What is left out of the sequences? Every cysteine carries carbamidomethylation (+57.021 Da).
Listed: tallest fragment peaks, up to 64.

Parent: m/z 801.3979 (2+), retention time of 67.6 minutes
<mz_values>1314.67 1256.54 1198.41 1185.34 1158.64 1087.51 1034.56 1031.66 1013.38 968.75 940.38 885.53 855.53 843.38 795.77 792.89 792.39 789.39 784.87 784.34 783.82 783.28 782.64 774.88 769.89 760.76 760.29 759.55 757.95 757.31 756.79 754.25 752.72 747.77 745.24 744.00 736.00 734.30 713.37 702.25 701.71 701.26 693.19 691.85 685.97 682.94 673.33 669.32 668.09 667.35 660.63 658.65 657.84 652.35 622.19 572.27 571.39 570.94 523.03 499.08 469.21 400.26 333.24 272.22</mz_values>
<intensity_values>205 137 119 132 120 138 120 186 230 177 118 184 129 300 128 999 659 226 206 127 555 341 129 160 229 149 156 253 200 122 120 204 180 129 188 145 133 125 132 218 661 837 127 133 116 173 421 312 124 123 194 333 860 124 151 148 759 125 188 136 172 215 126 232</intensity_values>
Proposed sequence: TVSPSGNSLGMPEVAR
Certainty: 90%
Also possible: none
Elemental formula: C66H112N20O24S | Share of listed intensity explained: 33% | Backbone bonds with an ion: 4 of 15 | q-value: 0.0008 | Organism: Prymnesium parvum | Order not fixed by the main ion series: T1-V2, P4-L9, G10-M11, P12-R16
Peak assignments:
571.39  y5
572.27  y5 13C
657.84  y13++
701.26  y14++
713.37  b8-NH3
759.55  y7
792.89  prec-H2O++
843.38  b9
855.53  y8-NH3
1013.38  b11-H2O
1031.66  b11
1314.67  y13

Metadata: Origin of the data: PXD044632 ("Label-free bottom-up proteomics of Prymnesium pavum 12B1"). The biological source of the sample is Prymnesium parvum. Experimental condition: strain: 12B1; material: lyophilized cell pellet; extract: tryptic peptides (urea/SDS lysate). The proteins were cleaved with trypsin. MS/MS on Orbitrap Fusion, fragmentation by CID. Fragment masses are of low resolution, good to about 0.5 m/z.